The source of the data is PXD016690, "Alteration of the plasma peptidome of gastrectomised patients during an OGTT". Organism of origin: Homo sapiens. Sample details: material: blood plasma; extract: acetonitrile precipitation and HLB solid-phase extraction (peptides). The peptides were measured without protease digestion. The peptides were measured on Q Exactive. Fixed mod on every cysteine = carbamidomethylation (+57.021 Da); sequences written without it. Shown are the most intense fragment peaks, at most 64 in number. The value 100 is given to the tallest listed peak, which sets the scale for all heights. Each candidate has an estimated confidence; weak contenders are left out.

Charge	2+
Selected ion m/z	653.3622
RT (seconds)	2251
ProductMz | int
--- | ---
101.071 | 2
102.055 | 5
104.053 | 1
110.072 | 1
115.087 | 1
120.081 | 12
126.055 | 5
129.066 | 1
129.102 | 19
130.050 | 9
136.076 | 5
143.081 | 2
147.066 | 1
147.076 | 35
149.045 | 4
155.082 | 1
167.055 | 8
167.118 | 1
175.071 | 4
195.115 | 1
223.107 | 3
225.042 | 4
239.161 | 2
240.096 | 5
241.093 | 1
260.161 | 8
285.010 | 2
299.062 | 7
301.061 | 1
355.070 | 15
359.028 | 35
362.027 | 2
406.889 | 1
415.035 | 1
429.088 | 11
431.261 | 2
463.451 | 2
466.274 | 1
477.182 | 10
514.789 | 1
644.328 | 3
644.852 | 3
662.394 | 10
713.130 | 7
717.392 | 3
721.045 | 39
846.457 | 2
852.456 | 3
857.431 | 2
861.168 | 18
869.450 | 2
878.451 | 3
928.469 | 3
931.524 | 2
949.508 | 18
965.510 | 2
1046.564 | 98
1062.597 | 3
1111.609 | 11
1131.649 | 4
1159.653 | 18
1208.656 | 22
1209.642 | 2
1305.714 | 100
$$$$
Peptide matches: {"PPPRTLPATDLQ": "firm, 99%"}
Backbone bonds with an ion: 6 of 11
Protein match: N-acetylmuramoyl-L-alanine amidase (PGLYRP2, Q96PD5)
Measured neutral mass: 1304.710 Da
Peaks accounted for:
  147.076 y1 +Q
  260.161 y2 +L
  644.328 y6
  1111.609 y10
  1208.656 y11 +P
  195.115 b2 +PP
  662.394 b6
  931.524 b9 +PAT
  466.274 b9^2+
  1046.564 b10 +D
  1159.653 b11 +L
  129.066 y1-H2O
  130.050 y1-NH3
  514.789 b10-H2O^2+
  167.118 a2
  1131.649 a11
  644.852 p-NH3^2+
  1305.714 p
  101.071 imm Q